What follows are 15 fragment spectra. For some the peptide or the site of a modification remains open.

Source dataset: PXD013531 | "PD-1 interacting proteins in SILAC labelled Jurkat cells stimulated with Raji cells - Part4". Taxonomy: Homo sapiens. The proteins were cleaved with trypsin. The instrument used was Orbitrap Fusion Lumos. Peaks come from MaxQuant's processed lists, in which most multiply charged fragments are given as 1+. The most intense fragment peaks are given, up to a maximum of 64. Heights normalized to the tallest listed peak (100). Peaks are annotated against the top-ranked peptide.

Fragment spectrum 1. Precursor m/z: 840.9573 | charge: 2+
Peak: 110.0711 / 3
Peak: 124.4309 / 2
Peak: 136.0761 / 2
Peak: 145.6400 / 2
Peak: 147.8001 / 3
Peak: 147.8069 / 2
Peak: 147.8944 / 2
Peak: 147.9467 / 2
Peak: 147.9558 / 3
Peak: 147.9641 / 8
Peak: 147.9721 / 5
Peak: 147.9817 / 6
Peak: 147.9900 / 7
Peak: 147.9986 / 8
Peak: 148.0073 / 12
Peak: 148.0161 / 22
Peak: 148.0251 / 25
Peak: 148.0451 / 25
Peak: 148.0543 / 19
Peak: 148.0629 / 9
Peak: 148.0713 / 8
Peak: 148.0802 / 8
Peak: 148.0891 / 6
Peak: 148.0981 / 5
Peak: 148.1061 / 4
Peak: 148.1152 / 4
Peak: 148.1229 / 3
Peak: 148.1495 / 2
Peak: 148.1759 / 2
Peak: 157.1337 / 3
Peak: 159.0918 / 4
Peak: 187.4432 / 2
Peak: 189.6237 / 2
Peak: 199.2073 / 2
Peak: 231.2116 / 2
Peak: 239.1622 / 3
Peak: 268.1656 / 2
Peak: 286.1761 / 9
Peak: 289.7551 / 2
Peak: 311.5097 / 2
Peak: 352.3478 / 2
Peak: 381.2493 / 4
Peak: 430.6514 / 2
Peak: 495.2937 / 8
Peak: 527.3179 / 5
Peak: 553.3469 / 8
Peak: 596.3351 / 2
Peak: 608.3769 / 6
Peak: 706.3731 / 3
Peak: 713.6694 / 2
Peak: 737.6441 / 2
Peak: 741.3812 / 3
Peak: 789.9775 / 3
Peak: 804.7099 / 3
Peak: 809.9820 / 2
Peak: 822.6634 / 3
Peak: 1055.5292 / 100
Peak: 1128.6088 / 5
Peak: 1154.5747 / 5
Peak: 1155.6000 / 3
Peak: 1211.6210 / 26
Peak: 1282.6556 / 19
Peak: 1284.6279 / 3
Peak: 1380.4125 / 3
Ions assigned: a2+ = 157.13, b3-H2O+ = 268.17, b3+ = 286.18, b4-H2O+ = 381.25, b6+ = 527.32, b7-H2O+ = 608.38, y9+ = 1055.53, y11+ = 1211.62, y12+ = 1282.66
Putative IDs:
1) AITIAGVPQSVTEC(cam)VK(+8) | 85%
Modifications: carbamidomethylation on C14 and a heavy SILAC label on K16; Precursor neutral mass: 1679.900 Da

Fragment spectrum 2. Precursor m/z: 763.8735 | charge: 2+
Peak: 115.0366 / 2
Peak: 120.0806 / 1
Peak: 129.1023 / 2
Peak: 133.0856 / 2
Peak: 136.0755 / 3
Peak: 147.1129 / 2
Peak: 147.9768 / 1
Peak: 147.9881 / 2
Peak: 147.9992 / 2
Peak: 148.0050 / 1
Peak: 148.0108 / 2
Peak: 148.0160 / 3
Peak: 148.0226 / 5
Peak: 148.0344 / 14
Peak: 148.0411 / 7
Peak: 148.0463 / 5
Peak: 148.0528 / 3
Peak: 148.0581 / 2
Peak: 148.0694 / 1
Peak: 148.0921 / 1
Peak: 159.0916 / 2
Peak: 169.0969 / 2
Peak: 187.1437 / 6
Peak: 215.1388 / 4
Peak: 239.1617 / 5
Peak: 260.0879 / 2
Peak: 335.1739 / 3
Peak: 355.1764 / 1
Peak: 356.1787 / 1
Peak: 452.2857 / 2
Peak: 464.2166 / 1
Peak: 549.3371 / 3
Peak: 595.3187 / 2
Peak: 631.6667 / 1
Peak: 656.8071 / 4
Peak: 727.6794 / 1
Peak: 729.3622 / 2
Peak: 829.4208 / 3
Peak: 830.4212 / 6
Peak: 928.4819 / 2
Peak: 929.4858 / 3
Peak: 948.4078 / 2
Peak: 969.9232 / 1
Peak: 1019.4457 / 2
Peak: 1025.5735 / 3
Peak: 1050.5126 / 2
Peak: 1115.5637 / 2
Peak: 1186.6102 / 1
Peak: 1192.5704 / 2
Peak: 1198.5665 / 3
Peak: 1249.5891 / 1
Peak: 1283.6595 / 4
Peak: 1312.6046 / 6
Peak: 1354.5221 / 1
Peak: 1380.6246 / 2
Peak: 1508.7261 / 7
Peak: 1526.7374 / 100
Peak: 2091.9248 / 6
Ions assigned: y1-H2O+ = 129.10, y1+ = 147.11, a2+ = 187.14, b2+ = 215.14, y3+ = 335.17, y4+ = 464.22, y11++ = 656.81, b10+ = 1192.57, y10+ = 1198.57, b11+ = 1249.59, y11+ = 1312.60, b12+ = 1380.62, precursor+ = 1526.74
Putative IDs:
1) TLNDELEIIEGMK and a sodium ion in place of a proton (+21.982 Da), position not fixed by the fragments | 40%
Precursor neutral mass: 1525.732 Da

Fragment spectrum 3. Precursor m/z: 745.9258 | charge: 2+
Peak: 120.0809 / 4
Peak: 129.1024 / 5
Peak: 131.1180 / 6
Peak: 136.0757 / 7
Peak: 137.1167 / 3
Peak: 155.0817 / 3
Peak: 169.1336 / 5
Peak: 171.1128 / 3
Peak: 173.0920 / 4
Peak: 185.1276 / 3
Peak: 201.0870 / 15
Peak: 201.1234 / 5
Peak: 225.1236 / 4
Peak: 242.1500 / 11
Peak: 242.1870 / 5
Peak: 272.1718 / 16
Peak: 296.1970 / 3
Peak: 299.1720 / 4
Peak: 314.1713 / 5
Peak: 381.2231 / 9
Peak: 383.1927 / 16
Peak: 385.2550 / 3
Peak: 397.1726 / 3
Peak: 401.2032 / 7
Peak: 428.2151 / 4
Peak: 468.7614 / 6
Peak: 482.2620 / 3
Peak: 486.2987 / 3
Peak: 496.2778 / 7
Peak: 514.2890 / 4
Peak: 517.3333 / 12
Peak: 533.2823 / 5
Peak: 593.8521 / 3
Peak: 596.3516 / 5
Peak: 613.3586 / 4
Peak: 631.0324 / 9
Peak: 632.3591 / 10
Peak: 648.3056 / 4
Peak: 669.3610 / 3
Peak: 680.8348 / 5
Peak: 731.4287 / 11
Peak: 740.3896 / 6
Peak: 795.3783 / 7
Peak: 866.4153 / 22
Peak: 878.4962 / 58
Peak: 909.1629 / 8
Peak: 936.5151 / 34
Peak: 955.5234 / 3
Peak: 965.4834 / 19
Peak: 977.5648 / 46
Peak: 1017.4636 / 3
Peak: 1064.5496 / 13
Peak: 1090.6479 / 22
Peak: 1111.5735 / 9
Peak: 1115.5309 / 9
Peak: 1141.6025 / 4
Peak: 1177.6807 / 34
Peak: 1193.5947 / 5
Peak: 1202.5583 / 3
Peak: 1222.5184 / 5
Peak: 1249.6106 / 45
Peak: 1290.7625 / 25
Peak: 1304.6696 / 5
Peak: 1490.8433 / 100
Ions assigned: imm. F = 120.08, y1-H2O+ = 137.12, a2+ = 173.09, b2+ = 201.09, b3+ = 314.17, y3+ = 381.22, b4-H2O+ = 383.19, b4+ = 401.20, b5-H2O+ = 496.28, b5+ = 514.29, y4+ = 517.33, b6+ = 613.36, y5+ = 632.36, y6+ = 731.43, y7+ = 878.50, y8+ = 977.56, y9+ = 1090.65, y10+ = 1177.68, y11+ = 1290.76, precursor+ = 1490.84
Putative IDs:
1) AELSLVFVDK(+8)PEK(+8) | 99%
Modifications: a heavy SILAC label on K10 and a heavy SILAC label on K13; Precursor neutral mass: 1489.837 Da

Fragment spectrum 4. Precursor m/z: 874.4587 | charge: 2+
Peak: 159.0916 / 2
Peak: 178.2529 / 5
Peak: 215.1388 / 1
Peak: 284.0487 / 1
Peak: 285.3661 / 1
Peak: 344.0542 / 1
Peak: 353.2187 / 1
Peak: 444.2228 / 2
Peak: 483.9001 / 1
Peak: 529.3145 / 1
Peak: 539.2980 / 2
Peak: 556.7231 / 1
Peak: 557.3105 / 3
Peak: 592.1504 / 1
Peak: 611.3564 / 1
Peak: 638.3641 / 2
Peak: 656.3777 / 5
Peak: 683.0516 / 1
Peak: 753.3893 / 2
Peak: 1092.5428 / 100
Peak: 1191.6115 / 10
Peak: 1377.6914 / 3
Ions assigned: imm. W = 159.09, b4-H2O+ = 353.22, int GSLW = 444.22, a5+ = 529.31, b5-H2O+ = 539.30, b5+ = 557.31, b6-H2O+ = 638.36, b6+ = 656.38, y8+ = 753.39, y12+ = 1092.54, y13+ = 1191.61, y14+ = 1377.69
Putative IDs:
1) LGSLWVPGGQGGSGNPVR(+10) | 60%
Precursor neutral mass: 1746.903 Da

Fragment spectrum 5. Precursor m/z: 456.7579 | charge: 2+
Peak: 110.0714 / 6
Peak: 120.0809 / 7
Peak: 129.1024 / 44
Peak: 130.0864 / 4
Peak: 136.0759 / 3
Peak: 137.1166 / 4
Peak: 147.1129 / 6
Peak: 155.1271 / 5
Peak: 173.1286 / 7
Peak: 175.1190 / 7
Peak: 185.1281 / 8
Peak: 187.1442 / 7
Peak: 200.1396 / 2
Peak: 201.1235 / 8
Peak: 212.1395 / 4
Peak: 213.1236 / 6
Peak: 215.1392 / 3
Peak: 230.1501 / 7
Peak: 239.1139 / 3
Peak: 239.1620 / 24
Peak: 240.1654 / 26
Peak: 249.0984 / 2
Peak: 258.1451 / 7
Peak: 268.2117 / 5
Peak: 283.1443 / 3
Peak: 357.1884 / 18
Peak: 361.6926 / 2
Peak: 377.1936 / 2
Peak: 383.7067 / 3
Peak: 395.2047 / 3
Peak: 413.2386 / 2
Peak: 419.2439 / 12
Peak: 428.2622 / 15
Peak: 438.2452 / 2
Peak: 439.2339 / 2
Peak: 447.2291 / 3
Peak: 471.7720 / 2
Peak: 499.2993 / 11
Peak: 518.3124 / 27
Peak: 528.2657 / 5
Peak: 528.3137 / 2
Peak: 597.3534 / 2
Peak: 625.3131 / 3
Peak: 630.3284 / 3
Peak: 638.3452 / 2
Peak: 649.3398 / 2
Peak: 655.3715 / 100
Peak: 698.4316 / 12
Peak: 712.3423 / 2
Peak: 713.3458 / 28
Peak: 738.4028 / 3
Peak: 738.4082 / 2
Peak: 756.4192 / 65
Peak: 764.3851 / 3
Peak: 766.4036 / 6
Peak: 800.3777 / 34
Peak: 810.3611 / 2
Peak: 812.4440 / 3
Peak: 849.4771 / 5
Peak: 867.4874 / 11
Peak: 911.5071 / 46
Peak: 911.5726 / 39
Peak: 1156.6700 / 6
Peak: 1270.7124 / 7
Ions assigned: imm. H = 110.07, a1+ = 129.10, y1+ = 175.12, a2+ = 230.15, int TH = 239.11, b2+ = 258.15, b3-H2O+ = 377.19, b3+ = 395.20, y3+ = 419.24, y4+ = 518.31, b5+ = 625.31, y5-NH3+ = 638.35, y5+ = 655.37, b6+ = 738.40, y6-H2O+ = 738.41, y6+ = 756.42
Putative IDs:
1) (cam)-VTHVMIR | 65%
Precursor neutral mass: 911.501 Da

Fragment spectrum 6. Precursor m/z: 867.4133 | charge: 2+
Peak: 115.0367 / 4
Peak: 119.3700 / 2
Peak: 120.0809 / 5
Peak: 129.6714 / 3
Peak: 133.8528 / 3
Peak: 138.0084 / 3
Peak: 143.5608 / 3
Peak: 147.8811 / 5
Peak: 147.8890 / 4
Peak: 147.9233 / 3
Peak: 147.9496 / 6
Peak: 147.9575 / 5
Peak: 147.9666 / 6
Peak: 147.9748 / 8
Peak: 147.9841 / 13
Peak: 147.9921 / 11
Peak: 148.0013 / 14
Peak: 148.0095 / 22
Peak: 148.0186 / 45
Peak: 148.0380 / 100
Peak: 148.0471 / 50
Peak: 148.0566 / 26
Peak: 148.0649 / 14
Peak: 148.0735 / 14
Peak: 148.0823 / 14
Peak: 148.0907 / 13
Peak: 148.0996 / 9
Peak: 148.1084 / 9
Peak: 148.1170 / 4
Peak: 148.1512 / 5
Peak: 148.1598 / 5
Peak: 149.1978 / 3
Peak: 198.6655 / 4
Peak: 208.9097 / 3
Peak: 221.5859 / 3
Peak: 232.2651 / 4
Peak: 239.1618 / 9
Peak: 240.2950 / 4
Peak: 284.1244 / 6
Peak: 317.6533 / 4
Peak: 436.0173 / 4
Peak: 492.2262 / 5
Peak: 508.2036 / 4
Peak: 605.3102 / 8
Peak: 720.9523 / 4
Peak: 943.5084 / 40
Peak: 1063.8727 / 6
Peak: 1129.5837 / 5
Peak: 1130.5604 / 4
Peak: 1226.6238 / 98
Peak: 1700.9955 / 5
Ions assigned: imm. F = 120.08, int PGE = 284.12, y3+ = 492.23, b5+ = 508.20, y4+ = 605.31, y7+ = 943.51, y10+ = 1226.62
Putative IDs:
1) TDFGSPGEPQIIFC(cam)R(+10) | 80%
Precursor neutral mass: 1732.812 Da

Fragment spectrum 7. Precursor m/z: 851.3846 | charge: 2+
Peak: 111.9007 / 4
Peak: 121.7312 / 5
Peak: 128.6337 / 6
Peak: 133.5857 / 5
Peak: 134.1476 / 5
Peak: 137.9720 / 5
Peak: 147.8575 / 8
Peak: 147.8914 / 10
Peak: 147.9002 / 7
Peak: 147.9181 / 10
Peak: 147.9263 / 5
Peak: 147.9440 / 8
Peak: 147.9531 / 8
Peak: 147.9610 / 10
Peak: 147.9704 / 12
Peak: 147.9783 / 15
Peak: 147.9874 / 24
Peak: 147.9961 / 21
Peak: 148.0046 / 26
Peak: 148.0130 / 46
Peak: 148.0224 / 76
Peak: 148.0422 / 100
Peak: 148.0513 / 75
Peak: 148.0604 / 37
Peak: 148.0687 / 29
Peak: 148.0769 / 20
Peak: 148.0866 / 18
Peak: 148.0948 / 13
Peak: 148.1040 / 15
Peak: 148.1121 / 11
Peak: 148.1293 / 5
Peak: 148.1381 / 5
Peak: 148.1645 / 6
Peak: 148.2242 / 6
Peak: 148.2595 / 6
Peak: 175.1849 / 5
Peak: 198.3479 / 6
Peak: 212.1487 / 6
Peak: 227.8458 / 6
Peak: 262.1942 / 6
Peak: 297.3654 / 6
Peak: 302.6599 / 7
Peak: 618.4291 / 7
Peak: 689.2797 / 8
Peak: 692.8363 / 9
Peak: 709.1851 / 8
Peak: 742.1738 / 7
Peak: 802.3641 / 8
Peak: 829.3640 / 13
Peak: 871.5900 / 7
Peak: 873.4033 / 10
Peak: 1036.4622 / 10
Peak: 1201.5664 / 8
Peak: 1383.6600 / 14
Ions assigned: y2+ = 212.15, y8+ = 802.36, b7+ = 829.36, y9+ = 873.40, y10+ = 1036.46, y13+ = 1383.66
Putative IDs:
1) GC(cam)TPLHYAATSDTDGK(+8) | 65%
Precursor neutral mass: 1700.755 Da

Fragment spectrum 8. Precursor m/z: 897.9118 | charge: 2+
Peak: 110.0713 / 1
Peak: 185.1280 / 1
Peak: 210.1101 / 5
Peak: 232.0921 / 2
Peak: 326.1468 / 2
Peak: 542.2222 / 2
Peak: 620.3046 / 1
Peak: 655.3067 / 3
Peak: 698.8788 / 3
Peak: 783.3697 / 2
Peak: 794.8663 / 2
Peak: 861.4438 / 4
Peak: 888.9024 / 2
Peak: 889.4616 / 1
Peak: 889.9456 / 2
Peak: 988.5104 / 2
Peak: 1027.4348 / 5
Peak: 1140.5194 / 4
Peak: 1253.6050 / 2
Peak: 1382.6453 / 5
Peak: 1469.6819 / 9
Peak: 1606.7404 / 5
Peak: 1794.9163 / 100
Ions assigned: imm. H = 110.07, y1+ = 185.13, b3+ = 326.15, b5+ = 542.22, y5+ = 620.30, b6+ = 655.31, y6+ = 783.37, y13-H2O++ = 794.87, precursor-H2O++ = 888.90, y8+ = 1027.43, y9+ = 1140.52, y10+ = 1253.61, y11+ = 1382.65, y12+ = 1469.68, y13+ = 1606.74
Putative IDs:
1) STHSELLEDYYQSGR(+10) | 99%
Modifications: a heavy SILAC label on R15; Precursor neutral mass: 1793.809 Da

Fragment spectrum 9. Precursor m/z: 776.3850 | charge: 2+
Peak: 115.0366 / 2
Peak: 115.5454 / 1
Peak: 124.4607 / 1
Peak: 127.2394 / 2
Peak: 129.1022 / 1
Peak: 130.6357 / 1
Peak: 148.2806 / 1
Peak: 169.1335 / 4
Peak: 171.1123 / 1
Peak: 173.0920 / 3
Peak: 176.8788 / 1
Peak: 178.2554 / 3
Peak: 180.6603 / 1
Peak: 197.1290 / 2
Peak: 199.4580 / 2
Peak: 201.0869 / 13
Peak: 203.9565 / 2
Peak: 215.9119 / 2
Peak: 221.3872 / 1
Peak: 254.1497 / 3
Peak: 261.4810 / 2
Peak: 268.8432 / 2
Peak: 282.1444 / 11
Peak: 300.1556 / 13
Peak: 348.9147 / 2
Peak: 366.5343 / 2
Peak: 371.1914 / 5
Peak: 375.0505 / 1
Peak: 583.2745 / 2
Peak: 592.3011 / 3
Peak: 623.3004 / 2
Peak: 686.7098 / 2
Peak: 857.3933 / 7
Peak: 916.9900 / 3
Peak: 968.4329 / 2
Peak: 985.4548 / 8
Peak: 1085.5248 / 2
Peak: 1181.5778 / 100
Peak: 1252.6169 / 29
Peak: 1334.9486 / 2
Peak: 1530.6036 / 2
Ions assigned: int PV-CO = 169.13, int AV = 171.11, a2+ = 173.09, int PV = 197.13, b2+ = 201.09, b3-H2O+ = 282.14, b3+ = 300.16, b4+ = 371.19, int PVQEE = 583.27, y7+ = 857.39, y8-NH3+ = 968.43, y8+ = 985.45, y10+ = 1181.58, y11+ = 1252.62
Putative IDs:
1) EAVAPVQEESDLEK(+8) | 90%
Modifications: a heavy SILAC label on K14; Precursor neutral mass: 1550.755 Da

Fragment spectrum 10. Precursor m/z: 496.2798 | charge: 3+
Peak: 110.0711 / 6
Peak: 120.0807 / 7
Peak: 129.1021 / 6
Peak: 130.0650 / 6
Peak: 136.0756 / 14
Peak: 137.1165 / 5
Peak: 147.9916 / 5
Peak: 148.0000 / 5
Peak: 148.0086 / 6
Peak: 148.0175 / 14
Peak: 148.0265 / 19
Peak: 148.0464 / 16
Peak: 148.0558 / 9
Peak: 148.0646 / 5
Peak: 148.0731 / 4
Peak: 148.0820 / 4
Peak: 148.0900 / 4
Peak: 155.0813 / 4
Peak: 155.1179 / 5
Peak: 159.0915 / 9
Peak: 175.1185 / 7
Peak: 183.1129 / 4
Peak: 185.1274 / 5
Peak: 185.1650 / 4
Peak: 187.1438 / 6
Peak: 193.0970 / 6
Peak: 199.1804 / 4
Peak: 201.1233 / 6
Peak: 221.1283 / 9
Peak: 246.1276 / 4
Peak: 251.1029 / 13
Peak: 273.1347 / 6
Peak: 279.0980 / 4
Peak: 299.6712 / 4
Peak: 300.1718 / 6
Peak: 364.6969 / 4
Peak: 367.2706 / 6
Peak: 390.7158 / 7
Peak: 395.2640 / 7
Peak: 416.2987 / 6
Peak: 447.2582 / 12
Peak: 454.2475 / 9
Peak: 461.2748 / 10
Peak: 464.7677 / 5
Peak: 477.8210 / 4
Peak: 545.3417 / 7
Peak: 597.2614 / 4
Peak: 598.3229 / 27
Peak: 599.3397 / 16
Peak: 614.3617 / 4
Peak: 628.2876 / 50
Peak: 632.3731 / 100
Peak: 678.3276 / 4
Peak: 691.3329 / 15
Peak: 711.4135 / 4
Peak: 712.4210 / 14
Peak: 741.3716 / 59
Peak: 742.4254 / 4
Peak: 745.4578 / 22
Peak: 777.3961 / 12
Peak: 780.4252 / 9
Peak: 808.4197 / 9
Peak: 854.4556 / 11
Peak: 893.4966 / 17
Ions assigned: y1+ = 175.12, y3+ = 416.30, y4+ = 545.34, y5-H2O+ = 614.36, b5+ = 628.29, y5+ = 632.37, b6+ = 741.37, y6+ = 745.46, b7+ = 854.46
Putative IDs:
1) RPQMDLISELKR at M+1 | 99%
Modifications: none; Precursor neutral mass: 1485.818 Da (M+1 peak)

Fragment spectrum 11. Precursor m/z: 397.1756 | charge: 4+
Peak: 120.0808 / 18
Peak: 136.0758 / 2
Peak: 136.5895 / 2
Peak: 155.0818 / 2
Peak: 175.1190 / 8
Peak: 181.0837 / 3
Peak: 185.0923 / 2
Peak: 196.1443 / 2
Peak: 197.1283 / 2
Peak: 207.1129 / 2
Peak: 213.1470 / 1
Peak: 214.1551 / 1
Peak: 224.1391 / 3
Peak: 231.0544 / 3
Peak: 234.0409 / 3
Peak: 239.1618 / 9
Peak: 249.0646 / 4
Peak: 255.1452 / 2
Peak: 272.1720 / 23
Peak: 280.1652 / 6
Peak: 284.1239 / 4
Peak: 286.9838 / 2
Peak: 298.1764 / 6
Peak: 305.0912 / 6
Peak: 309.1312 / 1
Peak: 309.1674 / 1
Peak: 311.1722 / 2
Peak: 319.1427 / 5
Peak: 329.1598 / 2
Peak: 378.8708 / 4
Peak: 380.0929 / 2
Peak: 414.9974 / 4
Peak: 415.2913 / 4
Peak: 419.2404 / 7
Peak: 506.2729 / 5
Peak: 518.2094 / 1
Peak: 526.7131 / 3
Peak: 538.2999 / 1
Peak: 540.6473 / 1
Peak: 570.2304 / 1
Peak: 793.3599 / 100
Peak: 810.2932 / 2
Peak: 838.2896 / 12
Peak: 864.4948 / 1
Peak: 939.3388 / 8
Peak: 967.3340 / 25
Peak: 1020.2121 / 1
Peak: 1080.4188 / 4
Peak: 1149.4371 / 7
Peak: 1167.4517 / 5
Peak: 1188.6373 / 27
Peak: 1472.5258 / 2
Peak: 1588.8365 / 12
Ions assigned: imm. F = 120.08, y2++ = 136.59, y1+ = 175.12, y2-NH3+ = 255.15, y2+ = 272.17, y3+ = 419.24, y4+ = 506.27, a8+ = 810.29, b8+ = 838.29, a9+ = 939.34, b9+ = 967.33, b10+ = 1080.42, b11-H2O+ = 1149.44, b11+ = 1167.45
Putative IDs:
1) AEAEAQAEELSFPR + a calcium ion in place of two protons (+37.947 Da) (site open) | 40%
Precursor neutral mass: 1584.673 Da

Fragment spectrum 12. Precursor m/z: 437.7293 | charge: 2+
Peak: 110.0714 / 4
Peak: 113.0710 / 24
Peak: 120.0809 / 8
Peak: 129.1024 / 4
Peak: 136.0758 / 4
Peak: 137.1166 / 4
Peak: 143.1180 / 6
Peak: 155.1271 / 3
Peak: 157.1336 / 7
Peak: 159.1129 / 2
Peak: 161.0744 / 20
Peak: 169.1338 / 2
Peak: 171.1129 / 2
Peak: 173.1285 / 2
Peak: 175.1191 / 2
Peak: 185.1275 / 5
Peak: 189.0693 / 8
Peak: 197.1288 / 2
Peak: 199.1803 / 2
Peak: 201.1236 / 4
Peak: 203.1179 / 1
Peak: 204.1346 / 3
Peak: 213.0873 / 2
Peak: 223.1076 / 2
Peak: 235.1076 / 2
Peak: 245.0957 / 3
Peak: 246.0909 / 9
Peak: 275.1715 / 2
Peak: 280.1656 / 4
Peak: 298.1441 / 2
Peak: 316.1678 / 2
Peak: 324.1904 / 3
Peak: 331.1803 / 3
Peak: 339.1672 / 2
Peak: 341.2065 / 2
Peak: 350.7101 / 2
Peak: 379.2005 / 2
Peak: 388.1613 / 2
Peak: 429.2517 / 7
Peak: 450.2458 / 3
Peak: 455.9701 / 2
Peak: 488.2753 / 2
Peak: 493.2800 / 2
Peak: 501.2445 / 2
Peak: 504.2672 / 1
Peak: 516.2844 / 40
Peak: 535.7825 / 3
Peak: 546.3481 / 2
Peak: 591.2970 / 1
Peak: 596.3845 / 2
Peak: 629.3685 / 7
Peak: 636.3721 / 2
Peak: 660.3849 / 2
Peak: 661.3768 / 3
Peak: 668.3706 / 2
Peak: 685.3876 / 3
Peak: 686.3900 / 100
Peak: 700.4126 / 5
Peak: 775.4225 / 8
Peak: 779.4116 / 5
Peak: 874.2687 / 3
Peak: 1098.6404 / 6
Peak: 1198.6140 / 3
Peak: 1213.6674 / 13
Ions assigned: int GL-CO = 143.12, a2+ = 161.07, int GL = 171.11, int LS-CO = 173.13, y1+ = 185.13, b2+ = 189.07, int LS = 201.12, b3+ = 246.09, y2+ = 316.17, y3+ = 429.25, y4+ = 516.28, y5+ = 629.37, y6+ = 686.39
Putative IDs:
1) GMGLSLMR(+10) | 99%
Modifications: a heavy SILAC label on R8; Precursor neutral mass: 873.444 Da

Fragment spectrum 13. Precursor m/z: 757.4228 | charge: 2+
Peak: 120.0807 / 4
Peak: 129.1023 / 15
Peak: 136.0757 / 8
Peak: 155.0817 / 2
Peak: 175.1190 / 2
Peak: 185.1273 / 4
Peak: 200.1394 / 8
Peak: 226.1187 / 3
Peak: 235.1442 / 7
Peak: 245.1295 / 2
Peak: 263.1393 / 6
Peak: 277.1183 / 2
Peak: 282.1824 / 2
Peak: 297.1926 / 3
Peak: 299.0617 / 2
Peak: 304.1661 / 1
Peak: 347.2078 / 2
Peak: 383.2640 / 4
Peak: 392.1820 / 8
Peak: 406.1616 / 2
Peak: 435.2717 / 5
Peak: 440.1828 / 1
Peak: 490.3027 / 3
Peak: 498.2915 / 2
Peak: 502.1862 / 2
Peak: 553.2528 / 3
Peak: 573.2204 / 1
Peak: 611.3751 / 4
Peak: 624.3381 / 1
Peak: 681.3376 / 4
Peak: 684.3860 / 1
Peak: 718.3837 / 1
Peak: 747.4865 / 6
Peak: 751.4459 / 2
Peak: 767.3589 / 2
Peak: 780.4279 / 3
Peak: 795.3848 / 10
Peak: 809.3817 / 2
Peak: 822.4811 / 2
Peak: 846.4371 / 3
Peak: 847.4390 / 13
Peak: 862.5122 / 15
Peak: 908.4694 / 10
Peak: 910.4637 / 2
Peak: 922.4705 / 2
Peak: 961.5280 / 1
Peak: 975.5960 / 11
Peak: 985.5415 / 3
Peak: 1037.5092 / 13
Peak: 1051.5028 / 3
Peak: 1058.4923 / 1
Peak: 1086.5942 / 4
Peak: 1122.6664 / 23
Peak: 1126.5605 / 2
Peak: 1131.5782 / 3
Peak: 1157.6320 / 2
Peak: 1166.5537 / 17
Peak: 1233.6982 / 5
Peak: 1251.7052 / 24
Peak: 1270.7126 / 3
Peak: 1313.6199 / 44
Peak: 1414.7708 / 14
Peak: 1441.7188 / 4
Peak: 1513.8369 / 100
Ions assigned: imm. F = 120.08, imm. Y = 136.08, y1+ = 185.13, a2+ = 235.14, b2-H2O+ = 245.13, b2+ = 263.14, y3+ = 383.26, b3+ = 392.18, int YEF = 440.18, y4+ = 498.29, y5+ = 611.38, y6+ = 747.49, b6+ = 767.36, y7+ = 862.51, y8+ = 975.60, y9+ = 1122.67, b9+ = 1131.58, y10-H2O+ = 1233.70, y10+ = 1251.71, y11+ = 1414.77, precursor+ = 1513.84
Putative IDs:
1) VYEFLDK(+8)LDVVR(+10) | 99%
Modifications: a heavy SILAC label on K7 and a heavy SILAC label on R12; Precursor neutral mass: 1512.831 Da

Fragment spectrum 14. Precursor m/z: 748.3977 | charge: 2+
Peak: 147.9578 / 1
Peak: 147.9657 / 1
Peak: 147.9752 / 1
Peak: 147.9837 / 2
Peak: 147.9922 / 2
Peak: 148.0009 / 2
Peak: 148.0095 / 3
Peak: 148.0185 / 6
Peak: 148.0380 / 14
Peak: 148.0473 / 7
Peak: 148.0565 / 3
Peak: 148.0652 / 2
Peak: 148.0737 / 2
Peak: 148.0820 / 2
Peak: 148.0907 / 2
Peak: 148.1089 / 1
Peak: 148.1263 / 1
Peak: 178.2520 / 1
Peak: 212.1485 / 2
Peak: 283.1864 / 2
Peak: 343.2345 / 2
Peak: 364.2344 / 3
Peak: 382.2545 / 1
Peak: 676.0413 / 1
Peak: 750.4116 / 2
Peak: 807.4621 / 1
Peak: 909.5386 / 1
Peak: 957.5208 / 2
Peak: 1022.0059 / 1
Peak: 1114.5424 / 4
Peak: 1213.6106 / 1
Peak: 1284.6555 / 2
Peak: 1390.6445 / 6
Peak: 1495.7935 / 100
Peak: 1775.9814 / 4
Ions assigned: y2+ = 212.15, y3+ = 283.19, y4+ = 382.25, b10+ = 1114.54, b11+ = 1213.61, b12+ = 1284.66, precursor+ = 1495.79
Putative IDs:
1) R(+10)LGIFGDTEDVAGK(+8) | 60%
Precursor neutral mass: 1494.781 Da

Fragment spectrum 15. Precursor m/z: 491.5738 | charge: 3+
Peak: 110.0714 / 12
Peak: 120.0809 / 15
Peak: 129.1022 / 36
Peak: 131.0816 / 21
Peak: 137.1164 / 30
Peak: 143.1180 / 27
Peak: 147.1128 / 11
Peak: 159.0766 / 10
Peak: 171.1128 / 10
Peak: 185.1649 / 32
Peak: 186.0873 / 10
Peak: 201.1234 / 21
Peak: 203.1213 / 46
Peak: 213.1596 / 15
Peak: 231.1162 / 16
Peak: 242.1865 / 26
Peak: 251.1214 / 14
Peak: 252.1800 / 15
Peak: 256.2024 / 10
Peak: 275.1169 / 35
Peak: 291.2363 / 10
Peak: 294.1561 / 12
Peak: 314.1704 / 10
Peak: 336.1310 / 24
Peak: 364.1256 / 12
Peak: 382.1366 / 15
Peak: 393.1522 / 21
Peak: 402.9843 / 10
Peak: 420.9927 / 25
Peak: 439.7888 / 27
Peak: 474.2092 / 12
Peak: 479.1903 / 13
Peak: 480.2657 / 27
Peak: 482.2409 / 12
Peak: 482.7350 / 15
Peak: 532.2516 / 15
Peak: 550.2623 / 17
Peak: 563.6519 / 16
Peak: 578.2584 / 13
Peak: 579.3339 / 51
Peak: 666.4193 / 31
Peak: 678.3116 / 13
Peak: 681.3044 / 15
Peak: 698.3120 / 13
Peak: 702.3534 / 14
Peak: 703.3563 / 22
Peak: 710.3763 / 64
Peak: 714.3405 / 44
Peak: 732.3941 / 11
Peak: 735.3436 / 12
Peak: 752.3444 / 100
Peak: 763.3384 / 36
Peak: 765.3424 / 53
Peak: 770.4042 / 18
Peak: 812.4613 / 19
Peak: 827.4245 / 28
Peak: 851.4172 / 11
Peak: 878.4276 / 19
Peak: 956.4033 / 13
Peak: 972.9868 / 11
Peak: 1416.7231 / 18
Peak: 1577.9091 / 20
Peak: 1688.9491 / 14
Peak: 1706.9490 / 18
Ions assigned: imm. H = 110.07, y1-H2O+ = 137.12, y2+ = 252.18, b3-H2O+ = 364.13, b3+ = 382.14, b4+ = 479.19, y4+ = 480.27, a5+ = 550.26, b5+ = 578.26, y5+ = 579.33, y6+ = 710.38, a7+ = 735.34, b7+ = 763.34, y8-NH3+ = 878.43
Putative IDs:
1) EHDPVGQMVNNPK(+8) | 99%
Modifications: a heavy SILAC label on K13; Precursor neutral mass: 1471.700 Da